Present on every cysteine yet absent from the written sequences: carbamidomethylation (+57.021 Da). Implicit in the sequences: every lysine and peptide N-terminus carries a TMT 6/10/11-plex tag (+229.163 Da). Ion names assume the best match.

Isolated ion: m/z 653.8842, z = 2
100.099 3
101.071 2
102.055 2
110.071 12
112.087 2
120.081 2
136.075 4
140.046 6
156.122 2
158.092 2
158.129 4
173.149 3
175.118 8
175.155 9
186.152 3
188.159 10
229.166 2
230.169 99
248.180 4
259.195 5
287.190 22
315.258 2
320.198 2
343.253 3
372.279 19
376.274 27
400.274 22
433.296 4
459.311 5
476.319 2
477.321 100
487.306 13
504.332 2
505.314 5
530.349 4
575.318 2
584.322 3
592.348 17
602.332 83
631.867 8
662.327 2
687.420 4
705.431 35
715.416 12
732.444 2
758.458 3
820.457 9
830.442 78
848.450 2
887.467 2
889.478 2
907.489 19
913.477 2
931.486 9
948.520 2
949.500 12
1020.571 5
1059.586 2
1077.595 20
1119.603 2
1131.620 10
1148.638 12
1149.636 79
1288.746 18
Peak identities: y2 = 477.32, intact tag = 230.17, b4 = 602.33, b6 = 830.44, y4 = 705.43, y1 = 376.27, b1 = 287.19, b2 = 400.27, y6 = 907.49, a2 = 372.28, y3 = 592.35, b3 = 487.31, b5 = 715.42, b7 = 931.49, y5 = 820.46, y7 = 1020.57, a3 = 459.31, a1 = 259.20, y4-H2O = 687.42, b4-H2O = 584.32, y3-NH3 = 575.32, b7-H2O = 913.48, y6-H2O = 889.48
ID: GLSDIDTK
Chance of being right: 99%
Other contenders: none close
Modifications: only the fixed ones; Precursor error: -0.6 ppm; Explained intensity: 68%; Cleavages seen: 7 of 7; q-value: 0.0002; From protein: Metalloendopeptidase (NEMVEDRAFT_v1g168038, A7S9K8); Position in protein: 220-227; Precursor neutral mass: 1305.754 Da; Residues the ladder does not order: none

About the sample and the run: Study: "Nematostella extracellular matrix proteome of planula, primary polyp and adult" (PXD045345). Sampled organism(s): Nematostella vectensis. Recorded for this sample: material: decellularized mesoglea (extracellular matrix). For digestion, trypsin was used. Tandem mass spectra were obtained on Q Exactive.